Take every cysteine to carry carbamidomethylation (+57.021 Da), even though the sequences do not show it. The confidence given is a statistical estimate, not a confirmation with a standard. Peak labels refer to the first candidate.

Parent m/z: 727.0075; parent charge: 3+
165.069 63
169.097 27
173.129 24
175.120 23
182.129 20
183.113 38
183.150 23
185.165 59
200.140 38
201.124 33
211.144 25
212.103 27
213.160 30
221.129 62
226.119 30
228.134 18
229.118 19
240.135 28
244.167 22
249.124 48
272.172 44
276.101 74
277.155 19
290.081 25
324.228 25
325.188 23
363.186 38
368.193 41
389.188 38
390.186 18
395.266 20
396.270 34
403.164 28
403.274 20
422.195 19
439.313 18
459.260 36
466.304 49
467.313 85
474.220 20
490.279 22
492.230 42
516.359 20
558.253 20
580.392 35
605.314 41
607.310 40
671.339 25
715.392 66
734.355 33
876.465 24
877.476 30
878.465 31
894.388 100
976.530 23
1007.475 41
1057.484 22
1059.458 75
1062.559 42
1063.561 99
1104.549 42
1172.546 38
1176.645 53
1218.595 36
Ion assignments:
363.186 → y3+ +TDK
492.230 → y4+ +E
605.314 → y5+ +I
734.355 → y6+ +E
894.388 → y7+ +C
1007.475 → y8+ +L
558.253 → b5+
671.339 → b6+ +L
1059.458 → b10+
1172.546 → b11+ +L
474.220 → y4-H2O+
240.135 → b2-H2O+
403.164 → internal LCE
Best match: KEGDQLSEGDLLCEIETDK
Confidence in the match: confident, 99%
Elemental formula: C89H147N23O38S; Calculated monoisotopic mass: 2177.9998 Da; Explained intensity: 23%; Cleavages seen: 9 of 18; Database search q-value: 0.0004; Protein: Dihydrolipoyllysine-residue acetyltransferase component of pyruvate dehydrogenase complex, mitochondrial (dlat-1, Q19749); Position in protein: 100-118; Species: Caenorhabditis elegans; Order not fixed by the main ion series: K1-Q5, S7-D10, T17-K19

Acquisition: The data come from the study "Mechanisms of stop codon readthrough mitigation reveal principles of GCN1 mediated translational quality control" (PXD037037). The study's record names Caenorhabditis elegans and Homo sapiens. enzyme=trypsin. How were the spectra acquired? On Q Exactive HF, using HCD.